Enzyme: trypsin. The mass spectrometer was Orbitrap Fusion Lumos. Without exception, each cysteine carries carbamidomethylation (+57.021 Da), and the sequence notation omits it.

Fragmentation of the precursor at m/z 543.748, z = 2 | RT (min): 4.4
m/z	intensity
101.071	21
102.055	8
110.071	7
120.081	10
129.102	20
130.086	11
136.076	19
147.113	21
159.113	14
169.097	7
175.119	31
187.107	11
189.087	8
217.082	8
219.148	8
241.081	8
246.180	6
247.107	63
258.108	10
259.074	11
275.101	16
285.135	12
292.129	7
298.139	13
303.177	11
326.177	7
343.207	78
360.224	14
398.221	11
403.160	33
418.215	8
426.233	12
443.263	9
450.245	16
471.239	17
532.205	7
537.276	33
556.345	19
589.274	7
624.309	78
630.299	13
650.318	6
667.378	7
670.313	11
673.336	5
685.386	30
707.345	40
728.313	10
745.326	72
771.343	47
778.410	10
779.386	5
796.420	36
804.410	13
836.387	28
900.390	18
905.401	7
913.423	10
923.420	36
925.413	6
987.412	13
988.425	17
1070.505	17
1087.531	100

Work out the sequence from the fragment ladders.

Charge 2+ and m/z 543.748 put the neutral mass of the precursor at 1085.481 Da.

y ions read from the C-terminal end; the starting point is water plus a proton (19.018):
y1 175.119: +156.101 = R
y2 303.177: +128.058 = Q
y3 450.245: +147.068 = F
y4 537.276: +87.031 = S
y5 624.309: +87.033 = S
y6 771.343: +147.034 = M(+15.99)
y7 900.390: +129.047 = E
y8 987.412: +87.022 = S
End of the y ladder to MH+: 99.08 = V

VSEM(ox)SSFQR is the matched peptide, and its calculated mass is 1085.481 Da.

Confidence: 99%
Ion assignments: 175.119 y(1) | 303.177 y(2) | 450.245 y(3) | 537.276 y(4) | 624.309 y(5) | 771.343 y(6) | 900.390 y(7) | 987.412 y(8) | 187.107 b(2) | 707.345 y(6)-CH4SO | 836.387 y(7)-CH4SO | 923.420 y(8)-CH4SO | 169.097 b(2)-H2O | 298.139 b(3)-H2O | 532.205 b(5)-H2O | 159.113 a(2) | 101.071 imm. Q | 102.055 imm. E | 120.081 imm. F